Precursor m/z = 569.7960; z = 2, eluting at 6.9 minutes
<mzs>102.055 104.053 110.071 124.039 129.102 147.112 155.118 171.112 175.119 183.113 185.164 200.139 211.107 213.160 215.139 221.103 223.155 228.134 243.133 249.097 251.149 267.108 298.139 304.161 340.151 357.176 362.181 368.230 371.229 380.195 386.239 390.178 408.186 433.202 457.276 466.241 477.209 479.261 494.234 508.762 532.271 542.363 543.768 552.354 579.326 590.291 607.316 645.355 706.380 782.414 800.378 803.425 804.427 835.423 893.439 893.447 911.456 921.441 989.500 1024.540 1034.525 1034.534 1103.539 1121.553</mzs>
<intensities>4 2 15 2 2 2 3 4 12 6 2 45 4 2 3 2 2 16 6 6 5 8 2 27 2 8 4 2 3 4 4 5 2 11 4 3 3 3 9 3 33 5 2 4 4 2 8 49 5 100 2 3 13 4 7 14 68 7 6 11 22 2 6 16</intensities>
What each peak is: 175.119 is y1, 304.161 is y2, 433.202 is y3, 532.271 is y4, 645.355 is y5, 782.414 is y6, 911.456 is y7, 1024.540 is y8, 228.134 is b2, 357.176 is b3, 494.234 is b4, 607.316 is b5, 835.423 is b7, 893.447 is y7-H2O, 211.107 is b2-NH3, 340.151 is b3-NH3, 477.209 is b4-NH3, 590.291 is b5-NH3, 200.139 is a2, 466.241 is a4, 579.326 is a5, 185.164 is internal-LV-CO, 213.160 is internal-LV, 215.139 is internal-LE-CO, 223.155 is internal-HL-CO, 243.133 is internal-LE, 249.097 is internal-EH-H2O, 251.149 is internal-HL, 267.108 is internal-EH, 362.181 is internal-LEH-H2O, 380.195 is internal-LEH, 479.261 is internal-EHLV, 102.055 is Imm-E, 110.071 is Imm-H
Ranking:
1. NLEHLVEER: very high
Modifications: none
Calculated mass: 1137.5778 Da
Precursor error: -0.3 ppm
Matched intensity: 77%
Bond coverage: 8 of 8
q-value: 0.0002
Order not shown by the fragments: none

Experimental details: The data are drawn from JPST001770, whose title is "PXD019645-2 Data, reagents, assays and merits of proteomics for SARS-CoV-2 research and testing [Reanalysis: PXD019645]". Digestion of the proteins employed trypsin. MS used: Orbitrap Fusion Lumos.